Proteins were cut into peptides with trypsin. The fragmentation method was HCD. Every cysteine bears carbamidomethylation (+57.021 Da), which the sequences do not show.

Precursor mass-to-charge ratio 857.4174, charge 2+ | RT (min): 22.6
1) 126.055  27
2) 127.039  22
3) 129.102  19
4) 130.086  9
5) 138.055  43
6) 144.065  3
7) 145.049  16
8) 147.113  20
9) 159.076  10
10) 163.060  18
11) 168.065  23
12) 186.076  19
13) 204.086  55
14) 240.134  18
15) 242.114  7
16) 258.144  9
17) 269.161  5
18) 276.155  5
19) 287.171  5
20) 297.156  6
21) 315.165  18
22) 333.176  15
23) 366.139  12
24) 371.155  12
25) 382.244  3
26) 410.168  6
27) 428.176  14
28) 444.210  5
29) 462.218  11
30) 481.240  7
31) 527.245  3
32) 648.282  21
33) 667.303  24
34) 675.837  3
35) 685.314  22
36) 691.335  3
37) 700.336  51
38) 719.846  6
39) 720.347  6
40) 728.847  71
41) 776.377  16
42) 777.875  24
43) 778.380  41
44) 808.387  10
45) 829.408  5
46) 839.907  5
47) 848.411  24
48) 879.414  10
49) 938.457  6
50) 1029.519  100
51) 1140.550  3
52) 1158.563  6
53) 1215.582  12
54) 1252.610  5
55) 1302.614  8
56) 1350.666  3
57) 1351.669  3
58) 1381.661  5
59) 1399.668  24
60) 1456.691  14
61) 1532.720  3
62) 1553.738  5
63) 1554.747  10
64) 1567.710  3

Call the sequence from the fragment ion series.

The precursor is at m/z 857.4174, its charge is 2+, and its neutral mass is 1712.820 Da.

y ladder, starting at 19.018 for water plus a proton, read from the C-terminus:
y1 147.113: +128.095 = K
y2 276.155: +129.042 = E
y3 333.176: +57.021 = G
y4 462.218: +129.042 = E
y? 648.282: +186.064 = a gap consistent with W, or A + D, or E + G
y? 776.377: +128.095 = K
y? 1029.519: +253.142 = a gap consistent with P + R
y? 1158.563: +129.044 = E
y? 1215.582: +57.019 = G
y? 1302.614: +87.032 = S
y? 1399.668: +97.054 = P
y? 1456.691: +57.023 = G
From the end of the y ladder to the whole peptide (MH+): 257.14 = a gap consistent with E + K, or R + T

b series read N-terminus first; origin at a proton (1.007):
b2 159.076: +158.069 = a gap consistent with A + S, or G + T
b3 258.144: +99.068 = V
b4 315.165: +57.021 = G
b? 685.314: +370.149 = an open gap
b? 938.457: +253.143 = a gap consistent with P + R
b? 1252.610: +314.153 = a gap consistent with Q + W
b? 1381.661: +129.051 = E
b? 1567.710: +186.049 = a gap consistent with A + D, or E + G
Remaining mass between the last b ion and MH+ - H2O: 128.11 = K

Reading, N- to C-terminus: [158.069 Da]VGPSGE[253.143 Da]K[186.064 Da]EGEK (unresolved stretches are given as masses).

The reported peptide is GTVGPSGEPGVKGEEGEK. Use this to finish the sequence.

158.069: GT, 158.069 by calculation
253.143: PGV, 253.143 by calculation
186.064: GE, 186.064 by calculation
Its calculated mass is 1712.822 Da, and the precursor gives 1712.820.

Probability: 0.99
Peak labels: 147.113 y1, 276.155 y2, 333.176 y3, 462.218 y4, 648.282 y6, 776.377 y7, 1029.519 y10, 1158.563 y11, 1215.582 y12, 1302.614 y13, 1399.668 y14, 700.336 y14(2+), 1456.691 y15, 728.847 y15(2+), 778.380 y16(2+), 159.076 b2, 258.144 b3, 315.165 b4, 685.314 b8, 938.457 b11, 1252.610 b14, 1381.661 b15, 691.335 b15(2+), 719.846 b16(2+), 1567.710 b17, 129.102 y1-H2O, 130.086 y1-NH3, 444.210 y4-H2O, 1140.550 y11-H2O, 240.134 b3-H2O, 297.156 b4-H2O, 481.240 b6-H2O, 667.303 b8-H2O, 287.171 a4, 848.411 parent-H2O(2+), 242.114 internal GPS, 371.155 internal PSGE, 382.244 internal PGVK, 720.347 b16(2+) isotope